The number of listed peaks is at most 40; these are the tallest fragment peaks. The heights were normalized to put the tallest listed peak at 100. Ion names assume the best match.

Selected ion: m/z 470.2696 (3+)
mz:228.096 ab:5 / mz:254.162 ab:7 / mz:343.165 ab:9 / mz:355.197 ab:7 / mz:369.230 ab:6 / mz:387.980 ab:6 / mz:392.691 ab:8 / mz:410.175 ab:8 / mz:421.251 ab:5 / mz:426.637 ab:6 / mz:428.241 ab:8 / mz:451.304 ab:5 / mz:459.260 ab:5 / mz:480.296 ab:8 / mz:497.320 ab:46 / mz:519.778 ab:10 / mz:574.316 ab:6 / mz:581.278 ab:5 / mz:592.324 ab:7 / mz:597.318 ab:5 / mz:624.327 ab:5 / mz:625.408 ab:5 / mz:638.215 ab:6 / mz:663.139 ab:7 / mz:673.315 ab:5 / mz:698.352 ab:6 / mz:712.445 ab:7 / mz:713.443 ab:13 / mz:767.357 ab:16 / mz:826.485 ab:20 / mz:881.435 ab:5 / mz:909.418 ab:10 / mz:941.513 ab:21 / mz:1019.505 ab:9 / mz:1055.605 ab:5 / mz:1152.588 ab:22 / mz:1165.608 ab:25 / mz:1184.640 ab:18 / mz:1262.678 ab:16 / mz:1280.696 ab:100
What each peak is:
mz,ion
497.320,y4
625.408,y5
712.445,y6
826.485,y7
941.513,y8
592.324,y10^2
1280.696,y11
355.197,b3
392.691,b7^2
1262.678,b11
480.296,y4-NH3
767.357,b7-NH3
574.316,b10-H2O^2
254.162,internal-PR
Ranked matches: {"KPEIDNSKPRPK": "99%"}
Chemical formula: C61H105N19O19 | Precursor mass error: +2.5 ppm | Explained intensity: 56% | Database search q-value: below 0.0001 | Source protein: Phosphoribosylformylglycinamidine synthase (purL, A0A1J7BM76) | Organism: Flavobacterium johnsoniae

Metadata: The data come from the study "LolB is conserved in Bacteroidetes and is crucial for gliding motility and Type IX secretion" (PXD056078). The biological source of the sample is Flavobacterium johnsoniae. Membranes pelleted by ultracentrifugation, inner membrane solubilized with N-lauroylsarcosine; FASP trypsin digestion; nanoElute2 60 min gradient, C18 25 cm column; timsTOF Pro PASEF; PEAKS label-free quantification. The digestion used trypsin. Which instrument? timsTOF Pro.